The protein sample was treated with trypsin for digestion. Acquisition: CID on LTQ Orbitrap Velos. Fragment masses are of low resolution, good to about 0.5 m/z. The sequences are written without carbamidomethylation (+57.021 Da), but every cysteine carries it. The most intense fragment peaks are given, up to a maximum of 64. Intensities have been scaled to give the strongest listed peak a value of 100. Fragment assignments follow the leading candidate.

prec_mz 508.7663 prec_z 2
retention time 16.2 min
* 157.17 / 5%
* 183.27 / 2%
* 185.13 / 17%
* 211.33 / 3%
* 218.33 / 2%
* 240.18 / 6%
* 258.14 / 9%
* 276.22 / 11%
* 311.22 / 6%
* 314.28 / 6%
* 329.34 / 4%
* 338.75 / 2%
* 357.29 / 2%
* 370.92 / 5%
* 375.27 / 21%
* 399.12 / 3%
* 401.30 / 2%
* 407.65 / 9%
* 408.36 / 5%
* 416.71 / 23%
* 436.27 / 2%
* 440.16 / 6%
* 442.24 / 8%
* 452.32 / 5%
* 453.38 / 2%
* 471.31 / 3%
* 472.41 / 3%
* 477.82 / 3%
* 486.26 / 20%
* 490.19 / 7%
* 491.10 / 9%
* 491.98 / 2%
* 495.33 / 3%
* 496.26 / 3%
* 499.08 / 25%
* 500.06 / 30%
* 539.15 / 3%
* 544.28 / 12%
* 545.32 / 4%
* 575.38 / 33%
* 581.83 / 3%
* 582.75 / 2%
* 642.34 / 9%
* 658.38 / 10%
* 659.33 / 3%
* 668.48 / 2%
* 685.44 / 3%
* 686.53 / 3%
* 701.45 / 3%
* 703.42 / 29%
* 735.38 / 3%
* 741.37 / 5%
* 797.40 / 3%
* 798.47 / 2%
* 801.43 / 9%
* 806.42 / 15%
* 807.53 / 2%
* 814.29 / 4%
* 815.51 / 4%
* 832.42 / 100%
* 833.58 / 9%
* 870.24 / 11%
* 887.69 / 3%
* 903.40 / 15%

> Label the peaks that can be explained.
276.22 (y(2) +EK), 375.27 (y(3) +V), 575.38 (y(5) +AE), 703.42 (y(6) +Q), 832.42 (y(7) +E), 416.71 (y(7)++), 903.40 (y(8) +A), 185.13 (b(2) +LA), 314.28 (b(3) +E), 442.24 (b(4) +Q), 642.34 (b(6) +AE), 741.37 (b(7) +V), 258.14 (y(2)-H2O), 357.29 (y(3)-H2O), 486.26 (y(4)-H2O), 685.44 (y(6)-H2O), 495.33 (b(5)-H2O), 157.17 (a(2)), 500.06 (precursor-H2O++), 833.58 (y(7) iso1)

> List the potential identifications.
LAEQAEVEK - 99%

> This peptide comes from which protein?
glucose-6-phosphate isomerase (HYQ45_000463, A0A8I3A0X8), residues 72 to 80 (other genes whose proteins hold it: 2).

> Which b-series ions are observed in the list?
b2, b3, b4, b6 and b7.

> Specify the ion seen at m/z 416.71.
The identity of the m/z 416.71 peak is y(7)++: the last 7 residues (EQAEVEK), charge 2+.